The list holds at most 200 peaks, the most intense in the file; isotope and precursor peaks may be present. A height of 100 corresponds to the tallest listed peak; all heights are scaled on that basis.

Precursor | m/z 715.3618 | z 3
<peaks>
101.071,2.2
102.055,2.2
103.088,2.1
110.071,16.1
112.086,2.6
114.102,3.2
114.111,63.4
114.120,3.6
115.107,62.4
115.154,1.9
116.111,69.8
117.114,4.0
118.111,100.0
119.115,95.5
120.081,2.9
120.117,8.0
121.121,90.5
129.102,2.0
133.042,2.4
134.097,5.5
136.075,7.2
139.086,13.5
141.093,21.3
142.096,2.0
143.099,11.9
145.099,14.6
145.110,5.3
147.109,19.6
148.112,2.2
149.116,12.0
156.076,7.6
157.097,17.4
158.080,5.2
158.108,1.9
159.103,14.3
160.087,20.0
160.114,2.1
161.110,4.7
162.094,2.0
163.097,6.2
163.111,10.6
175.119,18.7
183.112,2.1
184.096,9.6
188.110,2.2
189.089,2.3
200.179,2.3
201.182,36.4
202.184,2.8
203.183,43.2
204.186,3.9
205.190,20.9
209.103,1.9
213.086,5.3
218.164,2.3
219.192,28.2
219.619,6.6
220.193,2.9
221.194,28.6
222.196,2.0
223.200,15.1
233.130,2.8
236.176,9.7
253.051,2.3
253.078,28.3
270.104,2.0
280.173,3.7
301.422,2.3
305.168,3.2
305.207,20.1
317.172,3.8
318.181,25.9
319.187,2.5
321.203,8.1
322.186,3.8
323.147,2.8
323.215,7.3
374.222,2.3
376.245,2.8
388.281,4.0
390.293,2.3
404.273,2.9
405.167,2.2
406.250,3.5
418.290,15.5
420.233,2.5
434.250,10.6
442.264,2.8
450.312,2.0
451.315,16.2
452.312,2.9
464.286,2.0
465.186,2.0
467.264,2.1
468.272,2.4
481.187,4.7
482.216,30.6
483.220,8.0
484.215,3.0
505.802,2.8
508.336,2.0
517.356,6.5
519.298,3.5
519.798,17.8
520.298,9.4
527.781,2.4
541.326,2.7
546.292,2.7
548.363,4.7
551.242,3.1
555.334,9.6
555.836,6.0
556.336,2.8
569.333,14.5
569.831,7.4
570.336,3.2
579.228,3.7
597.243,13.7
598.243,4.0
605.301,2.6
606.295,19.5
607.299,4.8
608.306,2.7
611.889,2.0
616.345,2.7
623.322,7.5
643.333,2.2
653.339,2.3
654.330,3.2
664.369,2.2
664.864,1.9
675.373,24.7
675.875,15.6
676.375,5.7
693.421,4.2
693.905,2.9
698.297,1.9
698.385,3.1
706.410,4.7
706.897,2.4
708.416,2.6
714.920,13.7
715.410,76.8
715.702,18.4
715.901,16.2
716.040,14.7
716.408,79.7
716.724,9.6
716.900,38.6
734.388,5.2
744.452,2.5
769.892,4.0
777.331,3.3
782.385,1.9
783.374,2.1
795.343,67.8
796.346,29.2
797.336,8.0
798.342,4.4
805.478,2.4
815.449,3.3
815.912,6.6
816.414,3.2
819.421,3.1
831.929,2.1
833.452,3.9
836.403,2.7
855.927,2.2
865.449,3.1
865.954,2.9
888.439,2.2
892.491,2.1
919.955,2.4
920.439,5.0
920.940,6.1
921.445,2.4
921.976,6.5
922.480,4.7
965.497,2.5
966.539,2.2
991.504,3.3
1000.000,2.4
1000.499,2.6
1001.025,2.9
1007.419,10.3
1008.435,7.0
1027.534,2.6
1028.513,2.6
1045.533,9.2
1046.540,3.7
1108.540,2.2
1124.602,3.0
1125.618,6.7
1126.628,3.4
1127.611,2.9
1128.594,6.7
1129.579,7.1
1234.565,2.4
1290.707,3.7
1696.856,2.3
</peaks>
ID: [+304.2054]-EGDK[+304.2054]VPDPTN[+0.9840]C[+57.0215]FR
Est. probability: 0.99
Monoisotopic mass: 2143.0829 Da
Share of listed intensity explained: 42%
Backbone bonds with an ion: 10 of 12
Observed mass: 2143.064 Da
Stretches of unproven order: G2-D3, P6-D7
Interpreted peaks:
m/z 175.119: y1
m/z 322.186: y2
m/z 482.216: y3
m/z 597.243: y4
m/z 698.297: y5
m/z 795.343: y6
m/z 1007.419: y8
m/z 769.892: y10^2
m/z 855.927: y12^2
m/z 434.250: b1
m/z 606.295: b3
m/z 519.798: b4^2
m/z 569.333: b5^2
m/z 675.373: b7^2
m/z 831.929: b10^2
m/z 465.186: y3-NH3
m/z 579.228: y4-H2O
m/z 777.331: y6-H2O
m/z 406.250: a1
m/z 744.452: int. DK[+304.2054]VP
m/z 102.055: Imm-E
m/z 112.086: Imm-R-NH3
m/z 133.042: Imm-C(cam)
m/z 114.102: reporter
m/z 114.111: reporter
m/z 114.120: reporter
m/z 115.107: reporter
m/z 116.111: reporter
m/z 117.114: reporter
m/z 118.111: reporter
m/z 119.115: reporter
m/z 120.117: reporter
m/z 121.121: reporter
m/z 483.220: y3+i
m/z 520.298: b4^2+i
m/z 569.831: b5^2+i
m/z 570.336: b5^2+2i
m/z 598.243: y4+i
m/z 607.299: b3+i
m/z 608.306: b3+2i
m/z 675.875: b7^2+i
m/z 676.375: b7^2+2i
m/z 796.346: y6+i

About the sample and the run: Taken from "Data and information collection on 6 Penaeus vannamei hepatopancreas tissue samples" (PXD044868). Taxon: Penaeus vannamei. The digesting enzyme was trypsin. Analysis was carried out on Q Exactive HF.